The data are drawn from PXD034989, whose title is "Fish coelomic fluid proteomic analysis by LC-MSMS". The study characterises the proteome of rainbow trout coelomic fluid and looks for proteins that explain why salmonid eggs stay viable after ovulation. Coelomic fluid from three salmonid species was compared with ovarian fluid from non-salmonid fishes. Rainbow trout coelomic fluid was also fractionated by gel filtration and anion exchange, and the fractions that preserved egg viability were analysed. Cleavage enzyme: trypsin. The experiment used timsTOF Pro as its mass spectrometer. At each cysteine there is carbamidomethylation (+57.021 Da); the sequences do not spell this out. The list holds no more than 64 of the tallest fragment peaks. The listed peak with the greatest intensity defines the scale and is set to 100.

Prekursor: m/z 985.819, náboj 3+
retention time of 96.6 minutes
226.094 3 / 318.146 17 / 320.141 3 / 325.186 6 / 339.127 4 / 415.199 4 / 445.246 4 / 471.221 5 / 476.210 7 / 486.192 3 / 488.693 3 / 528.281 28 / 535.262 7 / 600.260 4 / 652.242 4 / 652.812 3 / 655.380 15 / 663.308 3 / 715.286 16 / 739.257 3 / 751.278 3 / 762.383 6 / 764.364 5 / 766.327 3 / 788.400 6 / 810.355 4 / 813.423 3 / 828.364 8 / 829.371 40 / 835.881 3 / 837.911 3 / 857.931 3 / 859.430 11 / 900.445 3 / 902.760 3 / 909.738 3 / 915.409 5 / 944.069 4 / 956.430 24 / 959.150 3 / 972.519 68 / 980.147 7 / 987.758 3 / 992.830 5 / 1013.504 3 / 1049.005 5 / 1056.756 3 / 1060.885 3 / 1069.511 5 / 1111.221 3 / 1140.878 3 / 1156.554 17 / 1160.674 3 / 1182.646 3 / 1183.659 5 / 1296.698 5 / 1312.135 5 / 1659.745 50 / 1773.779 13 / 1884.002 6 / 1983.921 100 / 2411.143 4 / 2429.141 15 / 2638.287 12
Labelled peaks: 471.221 is y(4) | 600.260 is y(5) | 715.286 is y(6) | 828.364 is y(7) | 956.430 is y(8) | 1069.511 is y(9) | 535.262 is y(9)²⁺ | 1156.554 is y(10) | 1659.745 is y(15) | 1773.779 is y(16) | 1983.921 is y(18) | 1049.005 is y(19)²⁺ | 2638.287 is y(24) | 318.146 is b(3) | 415.199 is b(4) | 528.281 is b(5) | 788.400 is b(7) | 859.430 is b(8) | 972.519 is b(9) | 1182.646 is b(11) | 1296.698 is b(12) | 810.355 is y(7)-H2O | 2411.143 is y(22)-NH3 | 980.147 is p-NH3³⁺ | 325.186 is internal PIN | 445.246 is internal LPYA | 655.380 is internal PLPYAI
Sequence: M[Oxidation]GIPLPYAIPINPDGSFSIQIDEDIHS
Estimated confidence: very high
Mods: oxidation on M1
Molecular formula: C133H203N31O43S
Theoretical neutral mass: 2954.4372 Da
Explained intensity: 71%
Bond coverage: 15 of 26
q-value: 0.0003
Order not shown by the fragments: M1-I3, P6-Y7, P10-I11, P13-F17, D24-S27